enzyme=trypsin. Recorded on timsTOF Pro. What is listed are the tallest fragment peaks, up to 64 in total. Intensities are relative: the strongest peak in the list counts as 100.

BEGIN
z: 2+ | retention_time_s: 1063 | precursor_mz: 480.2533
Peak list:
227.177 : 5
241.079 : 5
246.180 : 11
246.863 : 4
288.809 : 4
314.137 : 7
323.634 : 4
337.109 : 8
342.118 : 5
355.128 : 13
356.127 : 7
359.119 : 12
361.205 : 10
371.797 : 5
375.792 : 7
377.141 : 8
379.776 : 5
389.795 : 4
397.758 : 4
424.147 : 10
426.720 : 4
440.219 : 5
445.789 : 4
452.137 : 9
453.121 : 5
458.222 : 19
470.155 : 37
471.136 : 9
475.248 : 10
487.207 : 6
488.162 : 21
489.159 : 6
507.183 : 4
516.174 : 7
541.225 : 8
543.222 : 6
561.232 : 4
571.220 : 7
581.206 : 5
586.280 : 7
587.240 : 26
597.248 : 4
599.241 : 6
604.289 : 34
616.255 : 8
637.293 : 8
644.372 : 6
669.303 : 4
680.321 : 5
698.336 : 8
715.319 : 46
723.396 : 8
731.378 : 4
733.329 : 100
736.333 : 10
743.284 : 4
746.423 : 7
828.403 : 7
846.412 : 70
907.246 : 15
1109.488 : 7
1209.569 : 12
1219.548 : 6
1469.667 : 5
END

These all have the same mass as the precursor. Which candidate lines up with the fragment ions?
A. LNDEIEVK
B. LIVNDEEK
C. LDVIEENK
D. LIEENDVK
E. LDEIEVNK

D

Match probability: 99%
Identified fragments: 733.329 is y6 | 846.412 is y7 | 715.319 is y6-H2O | 604.289 is y5 | 488.162 is int(EEND) | 458.222 is y4-NH3 | 359.119 is int(END) | 246.180 is y2 | 361.205 is y3 | 475.248 is y4 | 586.280 is y5-H2O | 828.403 is y7-H2O | 227.177 is b2